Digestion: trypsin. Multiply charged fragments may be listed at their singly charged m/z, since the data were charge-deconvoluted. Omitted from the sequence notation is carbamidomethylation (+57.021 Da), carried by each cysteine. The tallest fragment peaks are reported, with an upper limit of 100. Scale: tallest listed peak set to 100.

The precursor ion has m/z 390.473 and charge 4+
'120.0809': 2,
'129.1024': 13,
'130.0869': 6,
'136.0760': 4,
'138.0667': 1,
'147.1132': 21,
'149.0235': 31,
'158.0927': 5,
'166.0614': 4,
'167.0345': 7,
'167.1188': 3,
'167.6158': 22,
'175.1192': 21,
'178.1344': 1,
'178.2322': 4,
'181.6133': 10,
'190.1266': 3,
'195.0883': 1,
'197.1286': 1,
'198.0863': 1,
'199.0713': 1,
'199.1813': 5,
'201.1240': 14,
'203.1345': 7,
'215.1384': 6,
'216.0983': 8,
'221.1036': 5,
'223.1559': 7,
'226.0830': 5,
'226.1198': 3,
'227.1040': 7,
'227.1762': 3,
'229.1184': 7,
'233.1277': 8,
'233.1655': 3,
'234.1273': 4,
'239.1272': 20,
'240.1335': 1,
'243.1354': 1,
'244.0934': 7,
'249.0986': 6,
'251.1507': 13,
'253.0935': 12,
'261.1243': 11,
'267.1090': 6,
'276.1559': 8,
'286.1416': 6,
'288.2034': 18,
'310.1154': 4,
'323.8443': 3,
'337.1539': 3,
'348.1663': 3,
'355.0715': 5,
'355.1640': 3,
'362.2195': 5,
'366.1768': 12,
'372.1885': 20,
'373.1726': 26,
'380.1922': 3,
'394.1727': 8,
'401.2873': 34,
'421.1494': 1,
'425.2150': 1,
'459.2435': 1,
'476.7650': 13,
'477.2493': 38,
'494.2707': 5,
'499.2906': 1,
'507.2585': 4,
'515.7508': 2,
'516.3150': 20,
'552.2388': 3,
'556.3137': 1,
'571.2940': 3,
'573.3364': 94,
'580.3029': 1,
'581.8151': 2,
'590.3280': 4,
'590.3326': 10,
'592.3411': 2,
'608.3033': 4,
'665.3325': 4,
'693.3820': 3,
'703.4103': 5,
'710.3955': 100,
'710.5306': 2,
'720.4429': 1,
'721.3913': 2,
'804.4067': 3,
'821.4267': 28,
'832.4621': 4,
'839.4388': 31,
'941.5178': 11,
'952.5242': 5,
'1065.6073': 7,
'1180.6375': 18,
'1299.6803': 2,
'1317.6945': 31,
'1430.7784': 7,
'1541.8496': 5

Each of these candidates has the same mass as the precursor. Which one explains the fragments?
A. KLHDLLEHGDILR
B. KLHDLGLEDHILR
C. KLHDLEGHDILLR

Choice A, KLHDLLEHGDILR. Matched b and y ions per candidate: 16 for A, 11 for B and 11 for C.

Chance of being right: 0.99
Peak assignments: 710.40 -> y6 | 573.34 -> y5 | 477.25 -> b4-NH3 | 401.29 -> y3 | 839.44 -> y7 | 1317.69 -> y11 | 821.43 -> y7-H2O | 175.12 -> y1 | 516.32 -> y4 | 239.13 -> b4-NH3^2+ | 1180.64 -> y10 | 288.20 -> y2 | 201.12 -> int(DL-CO) | 476.77 -> y8^2+ | 251.15 -> int(LH) | 253.09 -> int(HD) | 366.18 -> int(LHD) | 181.61 -> b3-NH3^2+ | 1065.61 -> y9 | 229.12 -> int(DL) | 223.16 -> int(LH-CO) | 1430.78 -> y12 | 267.11 -> int(EH) | 286.14 -> int(GDI) | 215.14 -> int(LE-CO) | 249.10 -> int(EH-H2O) | 158.09 -> y1-NH3 | 362.22 -> b3-NH3 | 494.27 -> b4 | 199.18 -> int(LL-CO) | 703.41 -> b6-NH3 | 952.52 -> y8 | 832.46 -> b7-NH3 | 310.12 -> int(HGD) | 590.33 -> b5-NH3 | 227.18 -> int(LL) | 380.19 -> int(LEH) | 190.13 -> b3^2+ | 1299.68 -> y11-H2O | 581.82 -> y10-H2O^2+ | 243.14 -> int(LE) | 556.31 -> y5-NH3 | 720.44 -> b6 | 499.29 -> y4-NH3 | 195.09 -> int(HG)